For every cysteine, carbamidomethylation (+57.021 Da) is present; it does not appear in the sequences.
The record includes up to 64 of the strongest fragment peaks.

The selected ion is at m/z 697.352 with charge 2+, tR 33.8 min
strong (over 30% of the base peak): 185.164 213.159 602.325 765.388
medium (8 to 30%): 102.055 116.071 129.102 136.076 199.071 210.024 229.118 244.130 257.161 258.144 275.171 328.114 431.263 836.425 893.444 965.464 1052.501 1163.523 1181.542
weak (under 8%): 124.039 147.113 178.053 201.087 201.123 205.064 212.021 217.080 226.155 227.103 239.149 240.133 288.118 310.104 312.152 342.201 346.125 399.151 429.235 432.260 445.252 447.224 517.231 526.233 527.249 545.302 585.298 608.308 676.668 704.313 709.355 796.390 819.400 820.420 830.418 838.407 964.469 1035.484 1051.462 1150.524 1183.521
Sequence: LVESEAYGNGVQK
Match confidence: confident
Also possible: none in contention
Modifications: none
Theoretical neutral mass: 1392.6885 Da
Matched intensity: 73%
Bonds covered: 10 of 12
Protein match: Bacterial bifunctional deaminase-reductase C-terminal domain-containing protein (RAM_17445, A0A9R0NWK7)
Residues: 172-184
Protein's organism: Amycolatopsis mediterranei
Residues the ladder does not order: L1-V2, G10-V11
Matched peaks:
mz,ion
185.164,a2
213.159,b2
602.325,y6
765.388,y7
1181.542,y11
836.425,y8
1052.501,y10
431.263,y4
328.114,int. ESE-H2O
965.464,y9
275.171,y2
258.144,y2-NH3
229.118,int. VE
129.102,y1-H2O
1163.523,y11-H2O
102.055,immonium E
136.076,immonium Y
199.071,int. ES-H2O
257.161,y2-H2O
147.113,y1
342.201,b3
288.118,int. SEA
585.298,y6-NH3
201.087,int. EA
201.123,int. VE-CO
545.302,y5
429.235,b4
346.125,int. ESE
819.400,y8-NH3
217.080,int. ES

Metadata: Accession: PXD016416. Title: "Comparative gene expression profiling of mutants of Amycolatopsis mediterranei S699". The material is from Amycolatopsis mediterranei S699. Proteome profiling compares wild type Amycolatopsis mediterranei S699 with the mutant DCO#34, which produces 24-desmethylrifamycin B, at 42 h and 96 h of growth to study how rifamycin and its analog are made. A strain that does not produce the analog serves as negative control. Recorded for this sample: material: cells. Enzymatic digestion was performed using trypsin. Measurements were performed with Q Exactive as the instrument.